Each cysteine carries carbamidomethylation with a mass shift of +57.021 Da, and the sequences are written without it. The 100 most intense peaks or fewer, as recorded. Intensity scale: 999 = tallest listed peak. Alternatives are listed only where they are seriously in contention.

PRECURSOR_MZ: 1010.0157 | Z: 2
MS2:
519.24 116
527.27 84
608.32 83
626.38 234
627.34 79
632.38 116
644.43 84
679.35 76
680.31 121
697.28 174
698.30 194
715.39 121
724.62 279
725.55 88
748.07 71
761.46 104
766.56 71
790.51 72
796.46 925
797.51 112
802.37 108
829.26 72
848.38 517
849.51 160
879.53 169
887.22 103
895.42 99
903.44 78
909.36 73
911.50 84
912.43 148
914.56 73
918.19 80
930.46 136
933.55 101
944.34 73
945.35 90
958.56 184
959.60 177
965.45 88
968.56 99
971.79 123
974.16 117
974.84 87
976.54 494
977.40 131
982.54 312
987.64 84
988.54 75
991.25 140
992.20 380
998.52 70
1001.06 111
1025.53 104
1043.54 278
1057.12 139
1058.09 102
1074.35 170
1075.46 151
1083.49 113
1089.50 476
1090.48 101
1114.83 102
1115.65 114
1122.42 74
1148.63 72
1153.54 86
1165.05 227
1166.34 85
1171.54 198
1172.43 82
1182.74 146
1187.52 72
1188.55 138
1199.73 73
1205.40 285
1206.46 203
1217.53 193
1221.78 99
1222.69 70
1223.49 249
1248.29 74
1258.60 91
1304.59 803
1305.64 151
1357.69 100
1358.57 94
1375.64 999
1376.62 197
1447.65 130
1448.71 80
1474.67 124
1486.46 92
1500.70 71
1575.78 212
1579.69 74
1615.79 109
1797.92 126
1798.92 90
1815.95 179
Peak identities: 519.24 y5, 632.38 y6 +L, 761.46 y7 +E, 848.38 y8 +S, 976.54 y9 +Q, 1089.50 y10 +L, 1217.53 y11 +Q, 1304.59 y12 +S, 1375.64 y13 +A, 1474.67 y14 +V, 1575.78 y15 +T, 715.39 b7, 802.37 b8 +S, 930.46 b9 +Q, 1043.54 b10 +L, 1171.54 b11 +Q, 1258.60 b12 +S, 1500.70 b14 +EL, 1615.79 b15 +D, 1815.95 b17 +SL, 1357.69 y13-H2O, 679.35 y13-H2O++, 527.27 b5-H2O, 697.28 b7-H2O, 698.30 b7-NH3, 912.43 b9-H2O, 1025.53 b10-H2O, 1153.54 b11-H2O, 1797.92 b17-H2O, 1001.06 parent-H2O++, 849.51 y8 isotope, 977.40 y9 isotope, 1090.48 y10 isotope, 1172.43 b11 isotope, 1305.64 y12 isotope, 1358.57 y13-H2O isotope, 1376.62 y13 isotope, 1798.92 b17-H2O isotope
Ranking: {"NTEVTVASQLQSELDSLGK": "secure, 99%"}
Molecular formula: C84H143N23O34
Theoretical neutral mass: 2018.0168 Da
Precursor mass error: +0.0 ppm
Intensity explained: 48%
Bonds covered: 13 of 18
Protein: Alpha-aminoadipic semialdehyde synthase, mitochondrial (CGI_10022642, K1Q1Q9)
Taxon: Magallana gigas

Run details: The sample material stems from Magallana gigas. Recorded for this sample: material: gill mitochondria; extract: phosphoprotein-enriched mitochondrial proteins. Digestion was done with trypsin. Fragment tolerance: 0.5 m/z.